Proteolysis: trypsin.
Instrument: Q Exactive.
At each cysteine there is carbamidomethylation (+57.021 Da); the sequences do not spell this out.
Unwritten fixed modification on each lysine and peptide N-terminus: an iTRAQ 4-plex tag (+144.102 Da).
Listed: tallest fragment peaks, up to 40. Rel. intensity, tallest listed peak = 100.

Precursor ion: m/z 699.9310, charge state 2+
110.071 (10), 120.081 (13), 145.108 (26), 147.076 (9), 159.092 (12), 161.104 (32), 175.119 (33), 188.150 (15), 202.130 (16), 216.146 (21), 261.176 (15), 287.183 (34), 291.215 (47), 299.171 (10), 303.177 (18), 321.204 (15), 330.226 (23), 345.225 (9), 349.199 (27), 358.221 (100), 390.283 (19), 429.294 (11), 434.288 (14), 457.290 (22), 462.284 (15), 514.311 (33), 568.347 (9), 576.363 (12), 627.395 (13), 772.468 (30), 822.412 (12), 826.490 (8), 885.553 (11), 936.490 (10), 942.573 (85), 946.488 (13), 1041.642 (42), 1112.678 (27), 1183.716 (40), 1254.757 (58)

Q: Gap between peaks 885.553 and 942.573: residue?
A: A difference of 57.020 is observed; it matches glycine (G), residue mass 57.021.

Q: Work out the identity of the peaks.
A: cleaved tag (145.108) | y1 (175.119) | a1 (188.150) | b1 (216.146) | b2 (287.183) | internal AQV (299.171) | a3 (330.226) | b3 (358.221) | a4 (429.294) | b4 (457.290) | b5 (514.311) | b6 (627.395) | y7 (772.468) | b8 (826.490) | y8 (885.553) | y9 (942.573) | y10 (1041.642) | y11 (1112.678) | y12 (1183.716)

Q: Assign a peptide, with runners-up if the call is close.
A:
* AAAVGIAQVVISR [confident]

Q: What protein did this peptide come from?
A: Sideroflexin-2 (Sfxn2, Q925N2), residues 220 to 232.

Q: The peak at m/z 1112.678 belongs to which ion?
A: That peak, m/z 1112.678, is y11: the last 11 residues (AVGIAQVVISR), charge 1+.